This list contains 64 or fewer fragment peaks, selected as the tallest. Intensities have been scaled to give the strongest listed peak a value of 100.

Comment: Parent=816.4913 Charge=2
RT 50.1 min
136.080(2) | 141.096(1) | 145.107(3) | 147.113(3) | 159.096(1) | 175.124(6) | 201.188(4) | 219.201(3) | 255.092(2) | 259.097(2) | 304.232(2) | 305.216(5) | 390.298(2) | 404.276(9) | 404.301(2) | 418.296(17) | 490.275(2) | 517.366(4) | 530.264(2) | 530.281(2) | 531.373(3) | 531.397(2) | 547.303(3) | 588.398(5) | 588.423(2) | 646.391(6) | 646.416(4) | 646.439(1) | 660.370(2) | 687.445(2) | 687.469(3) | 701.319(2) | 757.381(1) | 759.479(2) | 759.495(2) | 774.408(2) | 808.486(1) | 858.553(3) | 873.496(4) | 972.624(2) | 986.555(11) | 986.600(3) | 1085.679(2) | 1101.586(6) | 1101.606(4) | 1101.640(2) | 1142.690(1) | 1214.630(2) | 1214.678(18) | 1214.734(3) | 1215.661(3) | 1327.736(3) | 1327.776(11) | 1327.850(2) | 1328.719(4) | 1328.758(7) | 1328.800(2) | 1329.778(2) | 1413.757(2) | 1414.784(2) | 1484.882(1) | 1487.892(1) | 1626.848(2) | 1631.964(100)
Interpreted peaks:
y4: 490.275
y5: 547.303
y6: 660.370
y7: 774.408
y8: 873.496
y9: 986.555
y10: 1101.606
y11: 1214.678
b1: 418.296
b2: 531.373
b3: 646.416
b4: 759.495
b5: 858.553
b7: 1085.679
b8: 1142.690
y5-NH3: 530.264
y7-NH3: 757.381
a1: 390.298
parent: 1631.964
Plausible peptides:
#1 [iTRAQ8plex]-LIDIVNIGPAFR - 0.99
Chemical formula: C69[13C]7H126N19[15N]O19
Mass error: -2.0 ppm
Share of listed intensity explained: 57%
Cleavages seen: 8 of 11
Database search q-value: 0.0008
Residues the ladder does not order: P9-R12

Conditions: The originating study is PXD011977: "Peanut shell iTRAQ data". organism=Arachis hypogaea. Conditions of this sample: run type: fraction series; material: shell; extract: high-pH reversed-phase peptide fraction; itraq channels: mixed treatment conditions. The digesting enzyme was trypsin. The measurements were made on TripleTOF 5600.